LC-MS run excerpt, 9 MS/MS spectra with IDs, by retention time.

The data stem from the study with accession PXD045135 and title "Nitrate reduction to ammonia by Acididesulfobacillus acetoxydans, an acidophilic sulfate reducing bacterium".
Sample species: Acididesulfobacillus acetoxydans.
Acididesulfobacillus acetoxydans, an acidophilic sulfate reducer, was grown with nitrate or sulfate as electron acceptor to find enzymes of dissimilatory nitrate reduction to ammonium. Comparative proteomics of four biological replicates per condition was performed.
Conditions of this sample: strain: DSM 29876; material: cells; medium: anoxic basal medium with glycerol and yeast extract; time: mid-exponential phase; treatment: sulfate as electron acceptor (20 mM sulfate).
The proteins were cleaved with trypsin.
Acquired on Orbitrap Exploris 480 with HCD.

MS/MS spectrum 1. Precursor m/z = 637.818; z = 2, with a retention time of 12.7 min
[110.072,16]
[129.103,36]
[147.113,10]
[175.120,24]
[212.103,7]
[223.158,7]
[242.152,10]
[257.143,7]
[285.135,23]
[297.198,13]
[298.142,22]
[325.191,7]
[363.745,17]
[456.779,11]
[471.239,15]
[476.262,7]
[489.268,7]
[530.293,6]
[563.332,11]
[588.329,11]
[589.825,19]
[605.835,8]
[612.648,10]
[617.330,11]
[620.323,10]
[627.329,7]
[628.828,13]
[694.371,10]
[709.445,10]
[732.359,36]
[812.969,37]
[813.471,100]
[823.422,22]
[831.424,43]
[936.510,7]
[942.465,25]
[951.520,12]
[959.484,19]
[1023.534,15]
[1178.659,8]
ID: DSIQVDQDQVK
Certainty: 0.99
PTMs: none
Source protein: Sulfite reductase (NADPH) (DEACI_0668, A0A8S0W6P1)
Matched peaks:
y7 831.424
y1-H2O 129.103
y6 732.359
y8-NH3 942.465
b3-H2O 298.142
y8 959.484
y8-H2O^2+ 471.239
y5 617.330
y1 147.113
y4 489.268

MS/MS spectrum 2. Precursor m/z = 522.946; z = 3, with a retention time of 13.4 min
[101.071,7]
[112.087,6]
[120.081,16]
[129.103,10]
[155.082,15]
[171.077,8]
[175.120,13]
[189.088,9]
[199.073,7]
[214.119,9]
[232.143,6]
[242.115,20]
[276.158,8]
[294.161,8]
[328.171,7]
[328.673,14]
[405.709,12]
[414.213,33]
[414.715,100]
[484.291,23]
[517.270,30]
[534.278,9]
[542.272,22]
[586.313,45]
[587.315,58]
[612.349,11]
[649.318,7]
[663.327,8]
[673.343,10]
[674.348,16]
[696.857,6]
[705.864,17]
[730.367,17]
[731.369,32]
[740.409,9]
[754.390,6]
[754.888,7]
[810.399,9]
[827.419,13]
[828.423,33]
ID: RIVDQQFEYGRR
Certainty: 0.99
PTMs: none
Source protein: fructose-bisphosphate aldolase (DEACI_0562, A0A8S0WYF7)
Matched peaks:
y6^2+ 414.213
p-NH3^3+ 517.270
b4 484.291
y8^2+ 542.272
y11^2+ 705.864
Imm-F 120.081
y1 175.120
y6 827.419
b5 612.349
y4-NH3 534.278
y6-NH3 810.399
b6 740.409
y4^2+ 276.158
y5-NH3 663.327
y10^2+ 649.318
Imm-Q 101.071
b11^2+ 696.857
Imm-R-NH3 112.087

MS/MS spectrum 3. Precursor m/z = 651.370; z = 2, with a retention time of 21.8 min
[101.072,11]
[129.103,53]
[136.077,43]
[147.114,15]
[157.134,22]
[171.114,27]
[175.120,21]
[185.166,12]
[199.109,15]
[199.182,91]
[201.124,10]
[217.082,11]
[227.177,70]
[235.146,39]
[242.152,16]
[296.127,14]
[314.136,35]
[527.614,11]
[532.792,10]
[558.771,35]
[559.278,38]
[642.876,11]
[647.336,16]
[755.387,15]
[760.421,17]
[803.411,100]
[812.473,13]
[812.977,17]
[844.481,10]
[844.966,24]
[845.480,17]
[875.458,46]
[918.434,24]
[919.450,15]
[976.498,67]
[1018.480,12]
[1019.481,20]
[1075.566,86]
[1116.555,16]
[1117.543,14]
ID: LIVTDINSEAVK
Certainty: 0.99
PTMs: none
Source protein: Leucine dehydrogenase (DEACI_2530, A0A8S0WGR4)
Matched peaks:
a2 199.182
y10 1075.566
b2 227.177
y9 976.498
y1-H2O 129.103
y8 875.458
y7 760.421
y6 647.336
y1 147.114

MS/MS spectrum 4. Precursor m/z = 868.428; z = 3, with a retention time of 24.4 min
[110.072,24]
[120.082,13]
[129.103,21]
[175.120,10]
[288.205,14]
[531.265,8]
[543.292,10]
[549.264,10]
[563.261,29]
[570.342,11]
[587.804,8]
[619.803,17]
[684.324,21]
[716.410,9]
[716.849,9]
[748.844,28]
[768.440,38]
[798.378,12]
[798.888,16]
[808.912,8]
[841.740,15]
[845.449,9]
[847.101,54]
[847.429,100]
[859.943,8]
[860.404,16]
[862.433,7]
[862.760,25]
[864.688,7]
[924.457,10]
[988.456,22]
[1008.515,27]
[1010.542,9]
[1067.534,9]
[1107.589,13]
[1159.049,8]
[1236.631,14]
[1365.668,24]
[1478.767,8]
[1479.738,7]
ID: RAGEM(ox)EAVQHLEEVYENKGEIR
Certainty: 0.99
PTMs: oxidation on M5
Source protein: 4-hydroxy-3-methylbut-2-enyl diphosphate reductase (ispH, A0A8S0WGN4)
Matched peaks:
b10^2+ 563.261
b13^2+ 748.844
y8 1008.515
p-NH3^3+ 862.760
y11 1365.668
Imm-H 110.072
b9 988.456
b12^2+ 684.324
b11^2+ 619.803
b8 860.404
y10 1236.631
y2 288.205
y9 1107.589
b14^2+ 798.378
b9-CH4SO 924.457
y1 175.120
y7 845.449
y6 716.410
y12 1478.767
p-H2O^3+ 862.433

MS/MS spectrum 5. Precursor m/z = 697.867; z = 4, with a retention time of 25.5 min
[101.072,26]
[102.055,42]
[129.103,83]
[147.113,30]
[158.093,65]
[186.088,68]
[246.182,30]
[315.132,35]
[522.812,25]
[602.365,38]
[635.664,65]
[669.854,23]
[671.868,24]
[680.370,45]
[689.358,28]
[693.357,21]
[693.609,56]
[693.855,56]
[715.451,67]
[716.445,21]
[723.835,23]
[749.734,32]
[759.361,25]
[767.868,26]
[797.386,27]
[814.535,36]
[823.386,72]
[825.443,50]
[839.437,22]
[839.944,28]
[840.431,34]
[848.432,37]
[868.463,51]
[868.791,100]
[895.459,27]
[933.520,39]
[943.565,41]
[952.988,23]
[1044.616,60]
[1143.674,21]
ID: NAEIDKRQDFNDAQVTEVLAREVK
Certainty: 0.90
PTMs: none
Source protein: Aspartyl/glutamyl-tRNA amidotransferase subunit B-related protein (DEACI_1271, A0A8S0Y0U8)
Matched peaks:
y22^3+ M+1 868.791
y1-H2O 129.103
b14^2+ 823.386
b2 186.088
y6 715.451
a2 158.093
y9 1044.616
p-NH3^4+ 693.609
p-NH3^4+ M+1 693.855
y22^3+ 868.463
y21^3+ 825.443
Imm-E 102.055
y8 943.565
y5 602.365
b22^3+ 848.432
b3 315.132
y1 147.113
y2 246.182
Imm-Q 101.072
b13^2+ 759.361
y9^2+ 522.812
b12^2+ 723.835
p-H2O^4+ 693.357
y10 1143.674

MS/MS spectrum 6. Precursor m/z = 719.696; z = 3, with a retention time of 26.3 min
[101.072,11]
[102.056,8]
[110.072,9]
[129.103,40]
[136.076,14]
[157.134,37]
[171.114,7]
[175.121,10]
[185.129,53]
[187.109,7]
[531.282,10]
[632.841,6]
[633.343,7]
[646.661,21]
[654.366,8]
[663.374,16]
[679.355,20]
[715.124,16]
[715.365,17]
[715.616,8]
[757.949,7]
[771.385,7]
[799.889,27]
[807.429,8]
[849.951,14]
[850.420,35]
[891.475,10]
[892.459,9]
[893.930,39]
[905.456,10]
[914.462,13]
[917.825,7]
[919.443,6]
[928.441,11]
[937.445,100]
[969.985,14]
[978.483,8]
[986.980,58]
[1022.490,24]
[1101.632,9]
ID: IAVSSTGTTLESTMDQRFGR
Certainty: 0.90
PTMs: none
Source protein: Dinitrogenase iron-molybdenum cofactor (DEACI_4120, A0A8S0Y0M5)
Matched peaks:
y17^2+ 937.445
y18^2+ 986.980
b2 185.129
y16^2+ 893.930
a2 157.134
y15^2+ 850.420
y14^2+ 799.889
y19^2+ 1022.490
y5 663.374
Imm-Q 101.072
y17-H2O^2+ 928.441
y1 175.121
Imm-E 102.056
int VS 187.109
y13^2+ 771.385
int AV 171.114

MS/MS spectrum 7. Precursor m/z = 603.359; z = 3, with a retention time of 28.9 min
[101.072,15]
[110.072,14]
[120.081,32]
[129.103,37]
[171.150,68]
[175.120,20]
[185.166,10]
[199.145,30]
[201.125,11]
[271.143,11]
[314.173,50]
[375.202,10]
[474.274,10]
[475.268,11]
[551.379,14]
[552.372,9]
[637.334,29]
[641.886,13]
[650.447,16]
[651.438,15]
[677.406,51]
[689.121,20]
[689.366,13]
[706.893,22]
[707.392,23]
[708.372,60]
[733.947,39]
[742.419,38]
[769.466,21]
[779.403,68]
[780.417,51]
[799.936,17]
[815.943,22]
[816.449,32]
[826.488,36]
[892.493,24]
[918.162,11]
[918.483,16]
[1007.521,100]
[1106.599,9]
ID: GVNALAEAVRVTLGPKGR
Certainty: 0.90
PTMs: none
Source protein: Chaperonin GroEL (groEL, A0A8S0XW11)
Matched peaks:
b8-H2O 708.372
y13^2+ 677.406
int LAE 314.173
y14^2+ 733.947
a2 129.103
y16^2+ 826.488
b7-H2O 637.334
y15^2+ 769.466
y1 175.120
y12^2+ 641.886
b3 271.143

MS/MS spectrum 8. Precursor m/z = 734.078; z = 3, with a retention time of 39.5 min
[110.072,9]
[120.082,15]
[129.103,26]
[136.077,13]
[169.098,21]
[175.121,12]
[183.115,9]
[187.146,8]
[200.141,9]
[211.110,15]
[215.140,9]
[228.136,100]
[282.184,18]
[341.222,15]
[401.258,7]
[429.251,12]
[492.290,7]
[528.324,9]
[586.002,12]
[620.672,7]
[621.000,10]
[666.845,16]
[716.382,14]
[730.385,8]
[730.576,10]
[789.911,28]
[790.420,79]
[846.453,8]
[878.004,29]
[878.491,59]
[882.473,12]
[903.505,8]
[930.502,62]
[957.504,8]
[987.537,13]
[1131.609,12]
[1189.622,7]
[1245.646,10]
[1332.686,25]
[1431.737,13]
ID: LNLPAIFVSGGPMLPGRFEGK
Certainty: 0.99
PTMs: none
Matched peaks:
b2 228.136
y7 790.420
y18^2+ 930.502
y15^2+ 789.911
y1-H2O 129.103
y13 1332.686
int PA 169.098
int LPA 282.184
y13^2+ 666.845
Imm-F 120.082
b2-NH3 211.110
b3 341.222
y14^2+ 716.382
y14 1431.737
int PAIF 429.251
y10 1131.609
y12 1245.646
y18^3+ M+1 621.000
a2 200.141
int PAIFV 528.324
y16^2+ 846.453
y8 903.505
b5-NH3 492.290
y18^3+ 620.672

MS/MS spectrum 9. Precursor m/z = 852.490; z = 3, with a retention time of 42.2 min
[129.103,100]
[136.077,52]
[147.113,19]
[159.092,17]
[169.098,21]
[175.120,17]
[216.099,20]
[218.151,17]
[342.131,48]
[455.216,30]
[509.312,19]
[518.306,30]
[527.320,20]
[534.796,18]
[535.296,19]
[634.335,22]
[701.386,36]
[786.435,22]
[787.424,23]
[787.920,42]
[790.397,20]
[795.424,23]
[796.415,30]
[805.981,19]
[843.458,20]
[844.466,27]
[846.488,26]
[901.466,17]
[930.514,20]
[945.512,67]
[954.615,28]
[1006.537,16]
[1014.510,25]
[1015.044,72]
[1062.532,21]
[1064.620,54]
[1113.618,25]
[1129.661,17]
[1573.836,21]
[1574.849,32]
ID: EGLKVGLFRPITIWPFPSGEIAK
Certainty: 0.90
PTMs: none
Source protein: 2-oxoglutarate synthase subunit KorA (DEACI_2105, A0A8S0W394)
Matched peaks:
y1-H2O 129.103
y9 945.512
y19^2+ 1064.620
y7 701.386
p-H2O^3+ 846.488
b5 527.320
b5-H2O 509.312
y1 147.113
b14^2+ 805.981
y2 218.151
Imm-W 159.092